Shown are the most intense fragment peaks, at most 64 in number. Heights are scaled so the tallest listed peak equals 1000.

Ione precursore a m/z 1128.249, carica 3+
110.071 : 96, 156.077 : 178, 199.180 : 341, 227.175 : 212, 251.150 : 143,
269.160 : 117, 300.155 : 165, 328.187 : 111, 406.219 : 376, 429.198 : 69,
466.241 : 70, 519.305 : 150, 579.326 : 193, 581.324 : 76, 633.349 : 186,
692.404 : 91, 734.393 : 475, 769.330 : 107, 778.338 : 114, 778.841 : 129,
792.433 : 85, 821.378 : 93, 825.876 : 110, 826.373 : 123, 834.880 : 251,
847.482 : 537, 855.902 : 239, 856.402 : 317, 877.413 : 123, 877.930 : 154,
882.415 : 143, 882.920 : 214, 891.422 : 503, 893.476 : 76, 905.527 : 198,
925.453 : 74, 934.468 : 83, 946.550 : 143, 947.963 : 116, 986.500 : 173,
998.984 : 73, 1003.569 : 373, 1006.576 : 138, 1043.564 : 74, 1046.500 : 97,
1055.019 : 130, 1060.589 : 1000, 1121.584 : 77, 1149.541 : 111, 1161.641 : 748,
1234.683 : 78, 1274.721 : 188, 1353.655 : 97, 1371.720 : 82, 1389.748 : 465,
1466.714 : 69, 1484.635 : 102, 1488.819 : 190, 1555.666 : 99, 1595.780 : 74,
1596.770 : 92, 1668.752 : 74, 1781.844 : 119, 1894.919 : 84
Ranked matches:
- LLGSYSDLHYGFLEDALVDLTGGVITNIHLH	firm
Mods: none
Chemical formula: C155H236N38O47
Backbone bonds with an ion: 22 of 30
Organism: Homo sapiens
Precursor neutral mass: 3381.725 Da
Order taken from the database: G3-H9, G11-F12
Peak annotations: 156.077 y1 +H; 269.160 y2 +L; 406.219 y3 +H; 519.305 y4 +I; 633.349 y5 +N; 734.393 y6 +T; 847.482 y7 +I; 946.550 y8 +V; 1003.569 y9 +G; 1060.589 y10 +G; 1161.641 y11 +T; 581.324 y11++; 1274.721 y12 +L; 1389.748 y13 +D; 1488.819 y14 +V; 227.175 b2 +LL; 986.500 b9; 1149.541 b10 +Y; 1353.655 b12 +GF; 1466.714 b13 +L; 1595.780 b14 +E; 855.902 b15++ +D; 1781.844 b16 +A; 891.422 b16++; 1894.919 b17 +L; 947.963 b17++; 1055.019 b19++ +VD; 251.150 y2-H2O; 1043.564 y10-NH3; 1371.720 y13-H2O; 882.415 b16-H2O++; 199.180 a2; 300.155 int(DAL); 328.187 int(LVD); 429.198 int(LEDA); 466.241 int(TNIH); 110.071 imm. H; 856.402 b15++ isotope; 882.920 b16-H2O++ isotope

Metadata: Source organism: Homo sapiens. The fragmentation method was HCD.